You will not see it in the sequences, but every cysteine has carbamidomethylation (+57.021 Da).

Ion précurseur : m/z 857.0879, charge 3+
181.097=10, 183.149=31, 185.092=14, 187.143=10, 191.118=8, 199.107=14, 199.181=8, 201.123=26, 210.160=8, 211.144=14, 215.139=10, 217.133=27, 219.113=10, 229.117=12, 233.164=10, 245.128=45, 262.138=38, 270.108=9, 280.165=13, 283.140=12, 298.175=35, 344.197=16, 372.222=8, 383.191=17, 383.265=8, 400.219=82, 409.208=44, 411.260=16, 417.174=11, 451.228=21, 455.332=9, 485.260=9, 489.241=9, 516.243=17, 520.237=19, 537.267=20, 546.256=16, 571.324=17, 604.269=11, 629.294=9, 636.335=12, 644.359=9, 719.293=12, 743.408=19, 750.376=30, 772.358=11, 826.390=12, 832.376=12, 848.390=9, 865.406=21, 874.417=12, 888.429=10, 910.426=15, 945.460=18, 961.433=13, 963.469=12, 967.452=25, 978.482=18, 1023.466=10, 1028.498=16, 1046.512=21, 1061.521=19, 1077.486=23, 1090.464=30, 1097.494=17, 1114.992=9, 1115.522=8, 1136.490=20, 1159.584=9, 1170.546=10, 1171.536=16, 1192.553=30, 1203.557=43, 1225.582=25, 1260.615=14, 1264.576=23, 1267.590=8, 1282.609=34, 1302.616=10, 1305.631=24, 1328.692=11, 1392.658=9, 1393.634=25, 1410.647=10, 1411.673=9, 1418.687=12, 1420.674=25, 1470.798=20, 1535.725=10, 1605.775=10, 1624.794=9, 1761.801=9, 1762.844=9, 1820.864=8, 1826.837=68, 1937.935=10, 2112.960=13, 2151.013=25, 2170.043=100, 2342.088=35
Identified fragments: no ion series assigned
Likeliest peptide: none found
Precursor neutral mass: 2568.242 Da

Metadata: Species sampled: Schistosoma mansoni. The proteins underwent trypsin digestion.